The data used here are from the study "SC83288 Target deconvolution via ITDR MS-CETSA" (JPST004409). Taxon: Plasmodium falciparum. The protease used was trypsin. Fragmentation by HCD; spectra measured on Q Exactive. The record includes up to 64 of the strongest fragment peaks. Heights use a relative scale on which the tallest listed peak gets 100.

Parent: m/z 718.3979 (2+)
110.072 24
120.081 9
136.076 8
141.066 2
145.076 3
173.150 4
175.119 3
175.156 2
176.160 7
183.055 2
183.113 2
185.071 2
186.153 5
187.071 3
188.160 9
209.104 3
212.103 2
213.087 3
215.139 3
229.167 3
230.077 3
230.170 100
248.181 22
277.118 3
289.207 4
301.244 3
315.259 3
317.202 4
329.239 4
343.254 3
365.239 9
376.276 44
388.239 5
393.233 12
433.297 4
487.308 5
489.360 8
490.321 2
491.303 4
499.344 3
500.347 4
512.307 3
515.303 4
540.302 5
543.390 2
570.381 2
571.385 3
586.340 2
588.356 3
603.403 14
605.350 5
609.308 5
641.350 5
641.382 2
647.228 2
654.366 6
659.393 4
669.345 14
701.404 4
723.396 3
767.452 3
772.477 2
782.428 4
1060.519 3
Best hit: (+229.16)-YFELYDK(+229.16)
Confidence: almost certain
PTMs: a TMT 6/10/11-plex tag on the N-terminus and a TMT 6/10/11-plex tag on K7; Chemical formula: C64[13C]8H104N10[15N]2O18; Theoretical neutral mass: 1434.7801 Da; Backbone bonds with an ion: 6 of 6; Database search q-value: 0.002; Protein: Aminopeptidase N (M1AAP, O96935); Position in protein: 942-948; Taxon: Plasmodium falciparum; Order taken from the database: none
Matched peaks: 230.170: whole tag | 376.276: y1 | 669.345: b3 | 393.233: b1 | 120.081: immonium F | 365.239: a1 | 136.076: immonium Y | 654.366: y3 | 540.302: b2 | 641.350: a3 | 491.303: y2 | 782.428: b4 | 1060.519: b6 | 512.307: a2 | 767.452: y4